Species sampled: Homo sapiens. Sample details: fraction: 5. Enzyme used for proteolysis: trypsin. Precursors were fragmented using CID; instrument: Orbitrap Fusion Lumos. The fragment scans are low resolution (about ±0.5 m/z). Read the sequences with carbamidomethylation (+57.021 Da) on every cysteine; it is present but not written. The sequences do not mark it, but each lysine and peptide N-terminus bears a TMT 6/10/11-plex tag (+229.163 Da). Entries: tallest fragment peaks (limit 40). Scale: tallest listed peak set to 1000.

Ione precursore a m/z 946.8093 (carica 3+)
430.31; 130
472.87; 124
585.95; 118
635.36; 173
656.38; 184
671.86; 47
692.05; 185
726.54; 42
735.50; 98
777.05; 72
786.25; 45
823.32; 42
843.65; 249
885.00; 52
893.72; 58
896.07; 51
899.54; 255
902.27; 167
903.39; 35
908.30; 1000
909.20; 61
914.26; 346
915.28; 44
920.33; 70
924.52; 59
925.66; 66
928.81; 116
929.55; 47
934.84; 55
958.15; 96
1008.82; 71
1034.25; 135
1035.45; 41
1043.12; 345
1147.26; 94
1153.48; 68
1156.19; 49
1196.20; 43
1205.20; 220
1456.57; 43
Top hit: EKVEPEVLSTDTQTS(+79.97)PEPGTR - confident
Modified residues: phosphorylation on S15
Chemical formula: C112[13C]8H199N28[15N]2O46P
Monoisotopic mass: 2837.4101 Da
Precursor error: -1.4 ppm
From protein: Lysine-specific demethylase 5A (KDM5A, P29375)
Residues: 190-210
Measured neutral mass: 2837.406 Da
Fragment annotation: {"430.31": "y4", "472.87": "b4^2+", "585.95": "b6^2+ or y11-H3PO4^2+", "656.38": "y6", "692.05": "b8^2+", "735.50": "b9^2+", "823.32": "y7", "843.65": "b11^2+", "885.00": "b12-H2O^2+", "899.54": "y16^2+", "914.26": "precursor-H3PO4^3+", "924.52": "y8", "958.15": "b13^2+", "1008.82": "b14^2+", "1043.12": "b15-H3PO4^2+", "1153.48": "y10", "1156.19": "b17-H3PO4^2+", "1196.20": "b17-H2O^2+", "1205.20": "b17^2+", "1456.57": "y13"}